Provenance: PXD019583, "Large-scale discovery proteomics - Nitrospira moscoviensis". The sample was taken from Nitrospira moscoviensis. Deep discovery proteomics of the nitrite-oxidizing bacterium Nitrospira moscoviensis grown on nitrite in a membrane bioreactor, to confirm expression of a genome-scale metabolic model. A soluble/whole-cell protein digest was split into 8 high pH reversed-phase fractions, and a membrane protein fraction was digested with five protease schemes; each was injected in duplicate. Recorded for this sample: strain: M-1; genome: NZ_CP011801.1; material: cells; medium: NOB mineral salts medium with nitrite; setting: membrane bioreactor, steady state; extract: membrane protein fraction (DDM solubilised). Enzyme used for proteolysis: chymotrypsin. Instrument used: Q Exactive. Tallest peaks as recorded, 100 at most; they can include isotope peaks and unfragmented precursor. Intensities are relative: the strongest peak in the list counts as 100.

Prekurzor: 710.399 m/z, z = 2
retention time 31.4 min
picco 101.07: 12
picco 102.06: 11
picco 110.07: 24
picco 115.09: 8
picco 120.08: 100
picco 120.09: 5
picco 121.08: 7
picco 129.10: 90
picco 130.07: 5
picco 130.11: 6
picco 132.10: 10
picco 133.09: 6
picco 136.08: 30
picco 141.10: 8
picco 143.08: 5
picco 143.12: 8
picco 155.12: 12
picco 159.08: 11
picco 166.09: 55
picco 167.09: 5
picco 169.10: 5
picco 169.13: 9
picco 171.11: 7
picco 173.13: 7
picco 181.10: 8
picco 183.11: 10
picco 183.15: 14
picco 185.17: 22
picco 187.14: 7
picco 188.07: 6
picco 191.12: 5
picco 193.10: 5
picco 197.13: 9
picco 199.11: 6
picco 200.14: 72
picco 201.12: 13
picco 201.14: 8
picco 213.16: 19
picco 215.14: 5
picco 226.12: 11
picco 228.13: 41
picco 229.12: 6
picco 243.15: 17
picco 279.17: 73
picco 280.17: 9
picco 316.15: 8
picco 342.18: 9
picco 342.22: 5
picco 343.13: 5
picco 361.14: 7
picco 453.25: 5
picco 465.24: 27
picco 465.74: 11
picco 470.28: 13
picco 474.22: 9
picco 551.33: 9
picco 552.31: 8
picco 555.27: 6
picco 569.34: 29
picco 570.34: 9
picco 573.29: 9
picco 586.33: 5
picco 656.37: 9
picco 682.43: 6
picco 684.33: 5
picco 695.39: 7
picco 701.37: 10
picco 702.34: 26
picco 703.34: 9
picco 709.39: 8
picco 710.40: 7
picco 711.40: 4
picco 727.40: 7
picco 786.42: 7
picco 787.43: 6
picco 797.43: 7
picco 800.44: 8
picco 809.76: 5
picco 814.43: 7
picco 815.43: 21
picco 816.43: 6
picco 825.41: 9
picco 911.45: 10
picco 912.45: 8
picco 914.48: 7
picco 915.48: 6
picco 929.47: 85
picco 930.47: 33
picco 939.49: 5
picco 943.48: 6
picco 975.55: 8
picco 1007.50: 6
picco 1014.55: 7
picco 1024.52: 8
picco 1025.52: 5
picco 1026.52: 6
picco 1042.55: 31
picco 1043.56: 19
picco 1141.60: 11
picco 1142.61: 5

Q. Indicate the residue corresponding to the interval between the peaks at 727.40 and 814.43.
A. The residue matching the gap of 87.03 is serine (S), residue mass 87.03.

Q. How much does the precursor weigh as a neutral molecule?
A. 1418.783 Da, which is the difference m/z − 1.00728 multiplied by 2.

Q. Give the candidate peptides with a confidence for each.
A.
* NINKVSASDLVLF [99%]

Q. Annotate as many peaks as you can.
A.
166.09 → y1
279.17 → y2
228.13 → b2
342.18 → b3
470.28 → b4
569.34 → b5
656.37 → b6
727.40 → b7
814.43 → b8
929.47 → b9
465.24 → b9²⁺
1042.55 → b10
1141.60 → b11
453.25 → b4-NH3
551.33 → b5-H2O
552.31 → b5-NH3
797.43 → b8-NH3
911.45 → b9-H2O
200.14 → a2
710.40 → precursor²⁺
159.08 → int(SA)
185.17 → int(LV-CO)
201.12 → int(DL-CO)
213.16 → int(LV)
229.12 → int(DL)
316.15 → int(SDL)
342.22 → int(NKV)
361.14 → int(SASD)
120.08 → imm(F)
121.08 → imm(F) 13C
167.09 → y1 13C
201.14 → a2 13C
280.17 → y2 13C
465.74 → b9²⁺ 13C
912.45 → b9-H2O 13C
930.47 → b9 13C
1043.56 → b10 13C
1142.61 → b11 13C